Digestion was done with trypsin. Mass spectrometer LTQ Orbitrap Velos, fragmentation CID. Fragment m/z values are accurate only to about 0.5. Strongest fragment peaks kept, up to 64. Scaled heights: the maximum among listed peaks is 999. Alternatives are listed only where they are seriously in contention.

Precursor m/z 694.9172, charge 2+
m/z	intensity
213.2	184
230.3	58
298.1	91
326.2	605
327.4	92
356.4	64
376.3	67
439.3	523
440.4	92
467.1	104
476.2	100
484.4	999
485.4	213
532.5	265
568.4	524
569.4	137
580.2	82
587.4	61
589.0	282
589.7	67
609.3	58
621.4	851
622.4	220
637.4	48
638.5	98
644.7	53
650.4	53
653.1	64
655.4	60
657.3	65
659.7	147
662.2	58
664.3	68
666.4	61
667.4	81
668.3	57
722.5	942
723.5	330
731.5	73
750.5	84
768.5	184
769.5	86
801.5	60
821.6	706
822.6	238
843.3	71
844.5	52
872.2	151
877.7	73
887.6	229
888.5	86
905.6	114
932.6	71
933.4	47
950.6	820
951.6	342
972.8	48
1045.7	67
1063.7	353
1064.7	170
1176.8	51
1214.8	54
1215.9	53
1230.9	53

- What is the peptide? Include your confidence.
  (+42.01)-AVLLEVTHPVLR (confidence 99%)

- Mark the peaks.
  b2+ = 213.2 | a3+ = 298.1 | b3+ = 326.2 | b4+ = 439.3 | b4+ isotope = 440.4 | y8-H2O++ = 467.1 | y8++ = 476.2 | y4+ = 484.4 | y4+ isotope = 485.4 | y9++ = 532.5 | b5+ = 568.4 | b5+ isotope = 569.4 | y10++ = 589.0 | y5+ = 621.4 | y5+ isotope = 622.4 | y11++ = 638.5 | b6-NH3+ = 650.4 | b6+ = 667.4 | y6+ = 722.5 | y6+ isotope = 723.5 | b7-H2O+ = 750.5 | b7+ = 768.5 | b7+ isotope = 769.5 | y7+ = 821.6 | y7+ isotope = 822.6 | b8-H2O+ = 887.6 | b8-H2O+ isotope = 888.5 | b8+ = 905.6 | y8-H2O+ = 932.6 | y8-H2O+ isotope = 933.4 | y8+ = 950.6 | y8+ isotope = 951.6 | y9-H2O+ = 1045.7 | y9+ = 1063.7 | y9+ isotope = 1064.7 | y10+ = 1176.8 | b11+ = 1214.8 | b11+ isotope = 1215.9

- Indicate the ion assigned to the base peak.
  m/z 484.4 is assigned as y4+, that is, the last 4 residues (PVLR), charge 1+.